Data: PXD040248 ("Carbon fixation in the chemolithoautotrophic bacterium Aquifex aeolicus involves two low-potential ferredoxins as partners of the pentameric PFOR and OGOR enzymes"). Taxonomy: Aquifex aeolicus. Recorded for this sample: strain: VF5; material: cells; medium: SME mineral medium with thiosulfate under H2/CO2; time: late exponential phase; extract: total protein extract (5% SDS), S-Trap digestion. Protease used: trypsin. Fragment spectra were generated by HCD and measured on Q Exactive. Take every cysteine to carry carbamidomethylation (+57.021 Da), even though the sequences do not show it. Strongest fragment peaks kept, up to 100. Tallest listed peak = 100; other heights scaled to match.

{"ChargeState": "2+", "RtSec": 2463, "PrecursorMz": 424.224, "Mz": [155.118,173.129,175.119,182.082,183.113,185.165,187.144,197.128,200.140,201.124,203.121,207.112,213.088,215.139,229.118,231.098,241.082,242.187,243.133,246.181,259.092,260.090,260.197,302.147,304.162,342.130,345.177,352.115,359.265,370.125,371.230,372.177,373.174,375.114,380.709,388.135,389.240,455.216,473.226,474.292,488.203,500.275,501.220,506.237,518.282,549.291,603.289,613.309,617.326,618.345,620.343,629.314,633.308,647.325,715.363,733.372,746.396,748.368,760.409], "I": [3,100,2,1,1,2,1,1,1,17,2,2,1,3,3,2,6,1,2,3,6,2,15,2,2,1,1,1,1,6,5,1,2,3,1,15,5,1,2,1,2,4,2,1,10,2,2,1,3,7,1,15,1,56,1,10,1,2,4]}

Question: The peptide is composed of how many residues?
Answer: 7 residues in total.

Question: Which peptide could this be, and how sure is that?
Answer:
1. SLEEEIK, probability 0.99

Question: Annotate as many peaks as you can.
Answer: 173.13 a2+; 183.11 b2-H2O+; 201.12 b2+; 215.14 int(LE-CO); 231.10 int(EE-CO); 241.08 int(EE-H2O); 242.19 y2-H2O+; 243.13 int(LE); 259.09 int(EE); 260.20 y2+; 370.13 int(EEE-H2O); 371.23 y3-H2O+; 372.18 int(LEE); 380.71 y6++; 388.14 int(EEE); 389.24 y3+; 500.28 y4-H2O+; 501.22 int(LEEE); 518.28 y4+; 629.31 y5-H2O+; 647.33 y5+; 760.41 y6+
Likely co-fragmented peptide: IDSGDIVK, charge 2, m/z 423.73; its peaks: 229.12 b2+; 246.18 y2+; 359.27 y3+; 373.17 b4+; 474.29 y4+; 488.20 b5+; 618.35 y6+; 733.37 y7+